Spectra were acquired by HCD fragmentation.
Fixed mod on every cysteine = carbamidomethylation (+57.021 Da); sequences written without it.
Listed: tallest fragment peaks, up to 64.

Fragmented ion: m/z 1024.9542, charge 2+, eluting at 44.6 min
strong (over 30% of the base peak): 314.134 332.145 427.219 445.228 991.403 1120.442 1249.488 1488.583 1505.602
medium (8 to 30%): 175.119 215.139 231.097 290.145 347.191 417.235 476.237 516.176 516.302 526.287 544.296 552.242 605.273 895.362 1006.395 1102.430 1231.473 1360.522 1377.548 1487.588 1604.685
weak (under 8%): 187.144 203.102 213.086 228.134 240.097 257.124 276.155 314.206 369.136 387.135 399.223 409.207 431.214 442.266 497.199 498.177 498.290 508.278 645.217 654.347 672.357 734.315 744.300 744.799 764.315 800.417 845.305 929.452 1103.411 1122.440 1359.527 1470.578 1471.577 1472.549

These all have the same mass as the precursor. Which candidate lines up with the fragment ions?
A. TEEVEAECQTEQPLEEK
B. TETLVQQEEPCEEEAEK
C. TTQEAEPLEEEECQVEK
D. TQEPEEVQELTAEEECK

Which one? B, TETLVQQEEPCEEEAEK.

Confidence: secure, 99%
Explained peaks: {"y2": 276.16, "y3": 347.19, "y4": 476.24, "y5": 605.27, "y6": 734.32, "y8": 991.40, "y9": 1120.44, "y10": 1249.49, "y11": 1377.55, "y12": 1505.60, "y13": 1604.69, "b2": 231.10, "b3": 332.15, "b4": 445.23, "b5": 544.30, "b6": 672.36, "b7": 800.42, "b8": 929.45, "y9-H2O": 1102.43, "y9-NH3": 1103.41, "y10-H2O": 1231.47, "y11-H2O": 1359.53, "y11-NH3": 1360.52, "y12-H2O": 1487.59, "y12-NH3": 1488.58, "y12-H2O++": 744.30, "y12-NH3++": 744.80, "b2-H2O": 213.09, "b3-H2O": 314.13, "b4-H2O": 427.22, "b5-H2O": 526.29, "b6-H2O": 654.35, "a2": 203.10, "a4": 417.24, "a5": 516.30, "internal TL-CO": 187.14, "internal TL": 215.14, "internal VQ": 228.13, "internal QQ": 257.12, "internal TLV": 314.21, "internal EPC": 387.14, "internal TLVQ": 442.27, "internal EEPC": 516.18, "internal PCEEE": 645.22}